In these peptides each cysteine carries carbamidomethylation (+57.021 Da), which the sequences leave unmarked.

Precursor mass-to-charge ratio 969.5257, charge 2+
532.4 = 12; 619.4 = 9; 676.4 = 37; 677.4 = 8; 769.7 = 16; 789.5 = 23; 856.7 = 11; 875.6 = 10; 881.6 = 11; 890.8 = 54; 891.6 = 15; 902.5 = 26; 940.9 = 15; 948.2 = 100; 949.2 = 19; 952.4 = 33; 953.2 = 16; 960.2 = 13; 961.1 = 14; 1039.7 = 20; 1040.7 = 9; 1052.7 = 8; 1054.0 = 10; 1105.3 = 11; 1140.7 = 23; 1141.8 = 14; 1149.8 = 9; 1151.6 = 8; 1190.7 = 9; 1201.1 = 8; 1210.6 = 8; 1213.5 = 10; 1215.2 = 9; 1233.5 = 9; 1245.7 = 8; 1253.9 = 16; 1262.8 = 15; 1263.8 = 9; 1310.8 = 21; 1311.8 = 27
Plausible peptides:
- (+43.01)-DLENLGLTHLIGSPFLR (0.80)
Peak assignments: 532.4 [y4]; 619.4 [y5]; 676.4 [y6]; 677.4 [y6 13C]; 769.7 [y14²⁺]; 789.5 [y7]; 881.6 [b8-H2O or y16-H2O²⁺]; 890.8 [y16²⁺]; 902.5 [y8]; 1039.7 [y9]; 1040.7 [y9 13C]; 1140.7 [y10]; 1141.8 [y10 13C]; 1149.8 [b10]; 1245.7 [b11-NH3]; 1253.9 [y11]; 1262.8 [b11]; 1263.8 [b11 13C]; 1310.8 [y12]

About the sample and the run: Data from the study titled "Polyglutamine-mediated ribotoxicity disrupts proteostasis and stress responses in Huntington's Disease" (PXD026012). Organisms in this study: Homo sapiens and Mus musculus. The study asks how polyglutamine-expanded huntingtin disrupts translation, leading to ribosome pausing, collisions and eIF5A depletion in Huntington's disease models. Proteomics was done on isolated polysomes, including RNase-digested polysomes, and on detergent-resistant aggregate fractions from HD mouse brain and cultured cells. Sample details: method: CID, ion trap MS/MS peak list (MaxQuant). Proteins were proteolysed with trypsin. Fragment m/z values are accurate only to about 0.5.